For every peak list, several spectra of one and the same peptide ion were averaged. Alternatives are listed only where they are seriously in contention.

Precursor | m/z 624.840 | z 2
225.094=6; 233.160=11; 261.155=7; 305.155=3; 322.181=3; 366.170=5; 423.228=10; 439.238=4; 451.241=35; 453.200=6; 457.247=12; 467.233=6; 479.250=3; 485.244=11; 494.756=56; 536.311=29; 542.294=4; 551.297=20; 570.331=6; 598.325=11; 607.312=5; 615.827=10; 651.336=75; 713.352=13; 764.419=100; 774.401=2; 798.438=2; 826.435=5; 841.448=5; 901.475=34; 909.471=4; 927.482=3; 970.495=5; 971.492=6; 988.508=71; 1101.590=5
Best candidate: FLSHLDITFR
Confidence: confident, 99%
Modified residues: none
Theoretical neutral mass: 1247.6663 Da
Matched intensity: 97%
Bond coverage: 8 of 9
Ions assigned:
322.181	y2
423.228	y3
536.311	y4
651.336	y5
764.419	y6
901.475	y7
451.241	y7++
988.508	y8
494.756	y8++
1101.590	y9
551.297	y9++
261.155	b2
485.244	b4
598.325	b5
713.352	b6
826.435	b7
927.482	b8
305.155	y2-NH3
970.495	y8-H2O
542.294	y9-H2O++
467.233	b4-H2O
909.471	b8-H2O
233.160	a2
457.247	a4
570.331	a5
798.438	a7
615.827	precursor-H2O++
225.094	internal SH
366.170	internal HLD
453.200	internal SHLD
479.250	internal HLDI
971.492	y8-H2O iso1

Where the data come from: The sample was sourced from Zea mays. Ion dissociation was performed by CID.